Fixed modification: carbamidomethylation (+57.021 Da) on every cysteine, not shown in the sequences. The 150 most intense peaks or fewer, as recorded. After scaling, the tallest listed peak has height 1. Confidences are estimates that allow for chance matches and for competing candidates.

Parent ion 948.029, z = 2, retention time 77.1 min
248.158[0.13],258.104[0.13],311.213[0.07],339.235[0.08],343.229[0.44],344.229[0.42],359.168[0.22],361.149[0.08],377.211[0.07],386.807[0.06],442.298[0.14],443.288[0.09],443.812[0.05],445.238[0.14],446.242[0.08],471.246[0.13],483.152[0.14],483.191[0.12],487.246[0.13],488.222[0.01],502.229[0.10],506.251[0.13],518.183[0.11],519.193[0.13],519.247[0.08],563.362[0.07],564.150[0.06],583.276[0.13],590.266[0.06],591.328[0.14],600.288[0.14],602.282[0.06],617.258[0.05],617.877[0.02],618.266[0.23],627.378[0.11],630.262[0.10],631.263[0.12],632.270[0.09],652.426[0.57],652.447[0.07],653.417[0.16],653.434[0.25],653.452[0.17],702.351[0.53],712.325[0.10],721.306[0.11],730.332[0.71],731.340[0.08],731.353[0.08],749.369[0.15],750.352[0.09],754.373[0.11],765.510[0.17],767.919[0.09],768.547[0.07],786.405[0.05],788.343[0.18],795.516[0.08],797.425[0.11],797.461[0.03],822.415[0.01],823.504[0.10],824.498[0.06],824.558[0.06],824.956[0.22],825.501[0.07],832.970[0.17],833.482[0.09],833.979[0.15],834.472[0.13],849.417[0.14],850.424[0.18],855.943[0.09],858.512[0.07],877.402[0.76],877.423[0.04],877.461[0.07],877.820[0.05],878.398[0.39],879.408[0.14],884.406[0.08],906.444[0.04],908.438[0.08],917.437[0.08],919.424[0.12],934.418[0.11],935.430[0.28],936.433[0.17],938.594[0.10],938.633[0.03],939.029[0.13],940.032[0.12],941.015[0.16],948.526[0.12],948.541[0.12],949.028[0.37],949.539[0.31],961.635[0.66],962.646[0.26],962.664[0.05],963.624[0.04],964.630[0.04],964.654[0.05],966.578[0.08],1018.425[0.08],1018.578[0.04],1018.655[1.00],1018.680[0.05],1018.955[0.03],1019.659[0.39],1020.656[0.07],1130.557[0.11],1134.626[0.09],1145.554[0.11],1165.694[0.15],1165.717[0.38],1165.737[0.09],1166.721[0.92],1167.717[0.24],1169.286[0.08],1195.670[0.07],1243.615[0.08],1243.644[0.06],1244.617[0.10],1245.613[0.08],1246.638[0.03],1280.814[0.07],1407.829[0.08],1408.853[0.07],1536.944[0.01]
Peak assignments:
* 343.23 = y3
* 359.17 = b3
* 442.30 = y4
* 488.22 = b4
* 518.18 = MQEE internal
* 617.26 = b5
* 652.45 = y6
* 712.33 = b6-H2O
* 730.33 = b6
* 731.34 = b6 isotope
* 765.51 = y7
* 832.97 = y15++
* 877.42 = b7
* 934.42 = b8
* 939.03 = prec-H2O++
* 961.64 = y9
* 962.65 = y9 isotope
* 1018.66 = y10
* 1019.66 = y10 isotope
* 1020.66 = y10 2nd isotope
* 1130.56 = b10
* 1165.74 = y11
* 1243.64 = b11
* 1407.83 = y13
Likeliest peptide: VMQEEIFGPVLPIVPVK
Reliability: 0.99
Alternative assignments: none
Modifications: none; Chemical formula: C90H147N19O23S; Theoretical neutral mass: 1894.0638 Da; Backbone bonds with an ion: 11 of 16; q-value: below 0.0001; Residues whose order the peaks leave open: V1-M2, P9-V10, P12-I13, P15-K17

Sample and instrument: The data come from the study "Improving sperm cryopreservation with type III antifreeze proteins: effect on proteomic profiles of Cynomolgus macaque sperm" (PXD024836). Experimental condition: organism: Macaca fascicularis; material: sperm. For digestion, trypsin was used. These spectra were measured on timsTOF Pro.